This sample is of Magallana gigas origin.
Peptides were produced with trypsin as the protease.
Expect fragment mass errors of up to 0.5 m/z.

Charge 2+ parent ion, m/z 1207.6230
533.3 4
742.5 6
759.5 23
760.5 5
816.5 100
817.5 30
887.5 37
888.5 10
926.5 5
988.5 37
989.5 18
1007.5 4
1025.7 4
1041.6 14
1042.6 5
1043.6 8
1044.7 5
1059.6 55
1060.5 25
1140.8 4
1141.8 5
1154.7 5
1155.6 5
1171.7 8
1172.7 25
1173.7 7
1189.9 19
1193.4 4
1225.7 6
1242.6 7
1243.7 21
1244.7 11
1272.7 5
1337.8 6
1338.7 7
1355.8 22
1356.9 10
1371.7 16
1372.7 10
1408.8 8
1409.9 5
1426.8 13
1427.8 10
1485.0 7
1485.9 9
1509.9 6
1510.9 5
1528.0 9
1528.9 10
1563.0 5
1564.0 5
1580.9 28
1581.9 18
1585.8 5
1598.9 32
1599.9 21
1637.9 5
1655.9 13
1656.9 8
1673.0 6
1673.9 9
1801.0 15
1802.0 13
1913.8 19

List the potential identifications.
1. SQVDAIGASTLQAIATAGPEMQVR | 0.99

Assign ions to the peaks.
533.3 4 y(4)
742.5 6 ?
759.5 23 y(6)
760.5 5 y(6) isotope
816.5 100 y(7)
817.5 30 y(7) isotope
887.5 37 y(8)
888.5 10 y(8) isotope
926.5 5 ?
988.5 37 y(9)
989.5 18 y(9) isotope
1007.5 4 ?
1025.7 4 b(11)-H2O
1041.6 14 y(10)-H2O or y(21)-H2O^2
1042.6 5 ?
1043.6 8 b(11)
1044.7 5 b(11) isotope
1059.6 55 y(10)
1060.5 25 y(10) isotope
1140.8 4 ?
1141.8 5 ?
1154.7 5 ?
1155.6 5 y(11)-NH3
1171.7 8 b(12)
1172.7 25 y(11)
1173.7 7 y(11) isotope
1189.9 19 ?
1193.4 4 ?
1225.7 6 ?
1242.6 7 b(13)
1243.7 21 y(12)
1244.7 11 y(12) isotope
1272.7 5 ?
1337.8 6 b(14)-H2O
1338.7 7 b(14)-NH3
1355.8 22 b(14)
1356.9 10 b(14) isotope
1371.7 16 y(13)
1372.7 10 y(13) isotope
1408.8 8 b(15)-H2O
1409.9 5 ?
1426.8 13 b(15)
1427.8 10 b(15) isotope
1485.0 7 ?
1485.9 9 ?
1509.9 6 b(16)-H2O
1510.9 5 ?
1528.0 9 b(16)
1528.9 10 b(16) isotope
1563.0 5 ?
1564.0 5 ?
1580.9 28 b(17)-H2O
1581.9 18 ?
1585.8 5 y(15)
1598.9 32 b(17)
1599.9 21 b(17) isotope
1637.9 5 b(18)-H2O
1655.9 13 b(18)
1656.9 8 b(18) isotope
1673.0 6 y(16)
1673.9 9 ?
1801.0 15 y(18)
1802.0 13 y(18) isotope
1913.8 19 ?